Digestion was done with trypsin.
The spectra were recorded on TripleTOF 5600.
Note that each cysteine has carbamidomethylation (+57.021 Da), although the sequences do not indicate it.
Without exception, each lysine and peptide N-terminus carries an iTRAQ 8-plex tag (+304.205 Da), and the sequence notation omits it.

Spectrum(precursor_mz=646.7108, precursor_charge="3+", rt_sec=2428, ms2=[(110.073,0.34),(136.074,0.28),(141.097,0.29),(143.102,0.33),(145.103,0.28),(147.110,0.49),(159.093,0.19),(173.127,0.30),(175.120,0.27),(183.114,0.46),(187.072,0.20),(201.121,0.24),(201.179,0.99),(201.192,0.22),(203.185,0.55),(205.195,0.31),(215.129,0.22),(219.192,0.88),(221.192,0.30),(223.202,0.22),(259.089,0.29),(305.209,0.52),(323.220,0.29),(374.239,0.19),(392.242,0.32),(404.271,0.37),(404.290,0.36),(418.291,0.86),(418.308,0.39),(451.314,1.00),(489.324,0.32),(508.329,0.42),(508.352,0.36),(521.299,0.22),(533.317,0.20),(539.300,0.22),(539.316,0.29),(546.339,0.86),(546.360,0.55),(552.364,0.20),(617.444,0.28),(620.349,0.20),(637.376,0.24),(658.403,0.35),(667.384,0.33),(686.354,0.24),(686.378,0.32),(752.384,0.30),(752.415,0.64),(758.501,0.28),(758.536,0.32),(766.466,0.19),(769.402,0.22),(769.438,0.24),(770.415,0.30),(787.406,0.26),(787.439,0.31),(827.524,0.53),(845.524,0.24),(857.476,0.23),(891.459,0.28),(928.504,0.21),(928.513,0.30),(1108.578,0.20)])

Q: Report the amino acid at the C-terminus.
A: That is lysine (K).

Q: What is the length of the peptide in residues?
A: Its length is 13 residues.

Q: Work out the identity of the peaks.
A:
ion	m/z
y1 +K	451.314
y2 +G	508.329
y3 +E	637.376
y4 +D	752.415
b1 +I	418.291
b2 +A	489.324
b3 +G	546.360
b5 +VL	758.501
b6 +S	845.524
y3-NH3	620.349
b6-H2O	827.524
cleaved tag	305.209

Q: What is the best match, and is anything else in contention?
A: IAGVLSLEVDEGK (99%)

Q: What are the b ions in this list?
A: b1, b2, b3, b5 and b6.

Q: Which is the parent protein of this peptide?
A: Elongation factor Ts, mitochondrial (EFTS, A0A444YYV6), residues 244 to 256.

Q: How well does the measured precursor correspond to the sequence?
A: Expected m/z 646.7171; deviation -9.7 ppm.

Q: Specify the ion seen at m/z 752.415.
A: The signal at m/z 752.415 corresponds to y4, namely the last 4 residues (DEGK), charge 1+.